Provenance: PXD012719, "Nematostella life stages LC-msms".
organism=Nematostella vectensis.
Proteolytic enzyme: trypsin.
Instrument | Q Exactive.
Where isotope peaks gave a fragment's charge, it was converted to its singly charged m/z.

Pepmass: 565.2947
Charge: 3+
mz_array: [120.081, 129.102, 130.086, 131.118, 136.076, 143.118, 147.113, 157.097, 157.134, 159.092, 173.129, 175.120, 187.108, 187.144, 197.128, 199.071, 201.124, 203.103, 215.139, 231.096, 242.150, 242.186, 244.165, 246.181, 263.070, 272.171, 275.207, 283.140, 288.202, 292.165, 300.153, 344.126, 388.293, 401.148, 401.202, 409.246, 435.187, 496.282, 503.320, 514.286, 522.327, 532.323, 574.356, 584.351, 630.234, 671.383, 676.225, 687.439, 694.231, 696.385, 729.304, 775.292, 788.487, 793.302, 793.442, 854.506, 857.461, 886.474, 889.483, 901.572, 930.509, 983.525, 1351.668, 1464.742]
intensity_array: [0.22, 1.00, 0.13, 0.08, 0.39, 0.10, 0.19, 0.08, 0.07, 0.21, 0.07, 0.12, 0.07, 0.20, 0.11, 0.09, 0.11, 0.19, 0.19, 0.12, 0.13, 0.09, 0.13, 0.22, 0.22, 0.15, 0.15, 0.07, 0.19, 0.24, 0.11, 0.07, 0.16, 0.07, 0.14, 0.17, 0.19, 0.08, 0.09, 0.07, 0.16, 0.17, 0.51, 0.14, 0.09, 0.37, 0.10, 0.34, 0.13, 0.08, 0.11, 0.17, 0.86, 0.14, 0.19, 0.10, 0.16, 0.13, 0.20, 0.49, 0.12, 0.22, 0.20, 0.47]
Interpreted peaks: y1-H2O+ (129.102); y1-NH3+ (130.086); y1+ (147.113); b2-CH4SO+ (199.071); b2+ (263.070); y2+ (275.207); int. IAD (300.153); y3+ (388.293); int. TIAD (401.202); y4+ (503.320); y5+ (574.356); b7-CH4SO+ (630.234); b7-H2O+ (676.225); y6+ (687.439); b7+ (694.231); b8-CH4SO+ (729.304); b8-H2O+ (775.292); y7+ (788.487); b8+ (793.302); y8+ (901.572)
Suggested sequence: M[Oxidation]DTTGDGVITIADLKK, secure, 99%
Monoisotopic mass: 1692.8604 Da; Intensity explained: 43%; Cleavages seen: 10 of 15; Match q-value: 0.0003; Measured neutral mass: 1692.862 Da; Order taken from the database: M1-D2, T3-G7